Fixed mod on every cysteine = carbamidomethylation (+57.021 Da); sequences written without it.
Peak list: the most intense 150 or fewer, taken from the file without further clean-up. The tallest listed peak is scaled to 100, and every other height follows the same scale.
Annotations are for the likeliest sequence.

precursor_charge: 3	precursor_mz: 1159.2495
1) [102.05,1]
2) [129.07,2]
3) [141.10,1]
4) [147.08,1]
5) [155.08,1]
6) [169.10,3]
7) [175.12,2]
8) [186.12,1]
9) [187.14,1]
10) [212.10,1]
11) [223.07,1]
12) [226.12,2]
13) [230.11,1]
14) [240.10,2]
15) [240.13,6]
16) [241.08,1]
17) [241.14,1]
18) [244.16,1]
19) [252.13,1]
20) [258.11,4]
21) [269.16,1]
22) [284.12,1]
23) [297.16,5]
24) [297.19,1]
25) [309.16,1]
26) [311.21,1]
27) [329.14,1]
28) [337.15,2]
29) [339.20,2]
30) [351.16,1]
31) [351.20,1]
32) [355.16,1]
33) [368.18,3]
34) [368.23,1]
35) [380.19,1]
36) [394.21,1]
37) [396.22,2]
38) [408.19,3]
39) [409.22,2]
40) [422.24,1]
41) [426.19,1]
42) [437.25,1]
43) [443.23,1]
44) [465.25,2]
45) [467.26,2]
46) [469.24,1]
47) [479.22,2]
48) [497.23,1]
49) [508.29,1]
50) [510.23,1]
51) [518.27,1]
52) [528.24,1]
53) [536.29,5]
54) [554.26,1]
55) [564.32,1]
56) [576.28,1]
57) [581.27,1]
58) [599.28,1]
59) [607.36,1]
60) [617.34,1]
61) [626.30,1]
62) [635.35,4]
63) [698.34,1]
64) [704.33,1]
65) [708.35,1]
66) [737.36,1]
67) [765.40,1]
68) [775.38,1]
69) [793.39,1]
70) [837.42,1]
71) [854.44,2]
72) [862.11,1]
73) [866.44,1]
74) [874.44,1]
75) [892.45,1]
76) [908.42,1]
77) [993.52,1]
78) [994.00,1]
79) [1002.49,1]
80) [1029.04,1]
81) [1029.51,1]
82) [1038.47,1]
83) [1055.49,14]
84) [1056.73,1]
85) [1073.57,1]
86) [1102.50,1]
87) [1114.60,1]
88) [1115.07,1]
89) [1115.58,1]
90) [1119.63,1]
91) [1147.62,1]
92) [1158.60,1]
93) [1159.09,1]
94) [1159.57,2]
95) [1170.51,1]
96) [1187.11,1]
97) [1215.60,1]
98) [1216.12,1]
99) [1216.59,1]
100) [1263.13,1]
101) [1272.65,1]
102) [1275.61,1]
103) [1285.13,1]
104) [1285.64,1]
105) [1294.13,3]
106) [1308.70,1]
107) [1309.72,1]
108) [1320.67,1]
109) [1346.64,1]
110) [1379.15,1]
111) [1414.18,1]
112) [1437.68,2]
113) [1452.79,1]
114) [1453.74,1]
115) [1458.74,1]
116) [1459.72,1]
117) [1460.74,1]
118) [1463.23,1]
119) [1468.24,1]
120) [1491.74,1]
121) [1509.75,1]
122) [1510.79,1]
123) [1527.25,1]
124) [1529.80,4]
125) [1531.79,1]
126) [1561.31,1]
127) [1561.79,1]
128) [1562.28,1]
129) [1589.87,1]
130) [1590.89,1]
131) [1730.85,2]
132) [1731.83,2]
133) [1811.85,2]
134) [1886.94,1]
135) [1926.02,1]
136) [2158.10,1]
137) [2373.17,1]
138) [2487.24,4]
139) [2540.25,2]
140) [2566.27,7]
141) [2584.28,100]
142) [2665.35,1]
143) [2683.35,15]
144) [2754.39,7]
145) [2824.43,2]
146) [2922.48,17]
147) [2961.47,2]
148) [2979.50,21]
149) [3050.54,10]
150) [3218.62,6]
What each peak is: 175.12 (y1), 737.36 (y6), 908.42 (y8), 1055.49 (y9), 528.24 (y9 2+), 1170.51 (y10), 1437.68 (y13), 1730.85 (y16), 1886.94 (y17), 993.52 (y18 2+), 1029.04 (y19 2+), 2158.10 (y20), 1115.07 (y21 2+), 1215.60 (y24 2+), 2487.24 (y25), 2584.28 (y26), 2683.35 (y27), 2754.39 (y28), 2922.48 (y30), 2979.50 (y31), 3050.54 (y32), 3218.62 (y34), 258.11 (b2), 355.16 (b3), 426.19 (b4), 497.23 (b5), 554.26 (b6), 793.39 (b9), 892.45 (b10), 1038.47 (y9-NH3), 2566.27 (y26-H2O), 2665.35 (y27-H2O), 2961.47 (y31-H2O), 240.10 (b2-H2O), 241.08 (b2-NH3), 337.15 (b3-H2O), 408.19 (b4-H2O), 479.22 (b5-H2O), 704.33 (b8-H2O), 874.44 (b10-H2O), 1460.74 (b32-H2O 2+), 102.05 (a1), 230.11 (a2), 469.24 (a5), 129.07 (internal AG), 141.10 (internal PA-CO), 155.08 (internal GP), 169.10 (internal PA), 212.10 (internal PGG), 226.12 (internal QP), 240.13 (internal PAA), 297.16 (internal QPA), 329.14 (internal AQE), 339.20 (internal PAAV), 394.21 (internal PAAGP), 465.25 (internal PAAGPA), 241.14 (internal PAA M+1)
Ranked matches:
* EQPAAGPAAVPGGGSATAVRPPVPAVDFGNAQEAYR [90%]
Modifications: none
Formula: C152H235N45O49
Explained intensity: 77%
Backbone bonds with an ion: 22 of 35
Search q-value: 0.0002
Precursor neutral mass: 3474.727 Da
Order not fixed by the main ion series: E1-Q2, P7-A8, G13-S15, P21-V23, P24-V26, G29-N30, A31-Y35

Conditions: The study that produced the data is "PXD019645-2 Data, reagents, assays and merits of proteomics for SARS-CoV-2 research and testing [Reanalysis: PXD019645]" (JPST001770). Proteolysis: trypsin. MS instrument: Orbitrap Fusion Lumos.